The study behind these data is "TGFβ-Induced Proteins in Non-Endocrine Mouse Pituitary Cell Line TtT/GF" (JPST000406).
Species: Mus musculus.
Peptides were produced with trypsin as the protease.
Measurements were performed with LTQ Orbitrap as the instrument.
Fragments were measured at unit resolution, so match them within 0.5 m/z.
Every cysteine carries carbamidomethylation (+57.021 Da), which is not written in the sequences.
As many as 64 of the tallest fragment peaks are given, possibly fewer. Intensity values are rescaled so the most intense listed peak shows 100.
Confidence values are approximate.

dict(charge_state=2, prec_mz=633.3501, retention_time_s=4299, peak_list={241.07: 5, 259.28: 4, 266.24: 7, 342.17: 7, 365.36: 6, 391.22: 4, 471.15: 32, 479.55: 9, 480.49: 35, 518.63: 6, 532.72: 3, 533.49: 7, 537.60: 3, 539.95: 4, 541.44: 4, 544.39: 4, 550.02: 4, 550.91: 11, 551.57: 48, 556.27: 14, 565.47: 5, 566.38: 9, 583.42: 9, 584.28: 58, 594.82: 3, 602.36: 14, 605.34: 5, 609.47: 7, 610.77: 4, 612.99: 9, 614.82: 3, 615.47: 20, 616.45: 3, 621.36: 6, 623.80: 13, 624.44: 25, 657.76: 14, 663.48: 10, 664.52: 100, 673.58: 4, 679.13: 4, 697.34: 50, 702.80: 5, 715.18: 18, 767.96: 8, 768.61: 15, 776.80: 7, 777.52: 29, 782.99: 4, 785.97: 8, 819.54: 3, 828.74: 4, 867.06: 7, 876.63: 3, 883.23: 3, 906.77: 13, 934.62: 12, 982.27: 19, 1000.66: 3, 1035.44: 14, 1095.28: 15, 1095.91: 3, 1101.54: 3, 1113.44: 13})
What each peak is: {"266.24": "y2 +LK(+6.02)", "365.36": "y3 +V", "480.49": "y4 +D", "551.57": "y5 +A", "664.52": "y6 +L", "777.52": "y7 +I", "906.77": "y8 +E", "1035.44": "y9 +E", "602.36": "b5", "715.18": "b6 +L", "1000.66": "b9 +ADV", "1113.44": "b10 +L", "533.49": "y5-H2O", "342.17": "b3-H2O", "471.15": "b4-H2O", "584.28": "b5-H2O", "697.34": "b6-H2O", "768.61": "b7-H2O", "624.44": "precursor-H2O²⁺"}
Proposed peptide: ETEEILADVLK(+6.02) (confidence 99%)
Elemental formula: C49[13C]6H94N12O21; Calculated monoisotopic mass: 1264.6858 Da; Error: -0.1 ppm; Matched intensity: 62%; Bonds covered: 9 of 10; From protein: Eukaryotic translation initiation factor 6 (Eif6, O55135); Location: 124-134; Protein's organism: Mus musculus